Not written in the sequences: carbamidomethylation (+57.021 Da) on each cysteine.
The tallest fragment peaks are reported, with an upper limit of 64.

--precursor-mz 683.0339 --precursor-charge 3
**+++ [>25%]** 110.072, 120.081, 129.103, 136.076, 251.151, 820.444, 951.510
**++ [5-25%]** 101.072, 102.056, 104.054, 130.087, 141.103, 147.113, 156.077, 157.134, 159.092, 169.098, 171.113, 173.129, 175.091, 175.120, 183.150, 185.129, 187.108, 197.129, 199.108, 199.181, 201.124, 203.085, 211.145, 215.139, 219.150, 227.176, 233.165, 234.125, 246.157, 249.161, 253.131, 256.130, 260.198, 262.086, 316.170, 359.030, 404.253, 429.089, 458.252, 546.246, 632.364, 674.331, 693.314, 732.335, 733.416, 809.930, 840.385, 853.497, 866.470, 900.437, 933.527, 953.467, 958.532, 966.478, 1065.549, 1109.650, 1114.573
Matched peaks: y1 = 147.113, y3 = 404.253, y5 = 632.364, y6 = 733.416, y7 = 820.444, y8 = 933.527, y15++ = 809.930, y16++ = 866.470, y18++ = 958.532, b2 = 203.085, b3 = 316.170, b10 = 951.510, b11 = 1114.573, y1-H2O = 129.103, y1-NH3 = 130.087, a2 = 175.091, immonium E = 102.056, immonium M = 104.054, immonium H = 110.072, immonium Y = 136.076
Likeliest peptide: MALLGHSLGAYISTLDKEK
Estimated confidence: very high
Mods: none | Molecular formula: C91H151N23O28S | Monoisotopic mass: 2046.0820 Da | Precursor error: -1.0 ppm | Source protein: Pyridoxal-dependent decarboxylase domain-containing protein 1 (PDXDC1, Q6P996) | Position in protein: 91-109 | Organism: Homo sapiens | Measured neutral mass: 2046.080 Da

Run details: Material from Homo sapiens was analysed. Experimental condition: material: bladder tissue; method: LC-MS/MS, Q Exactive HF. Method used for fragmentation: HCD.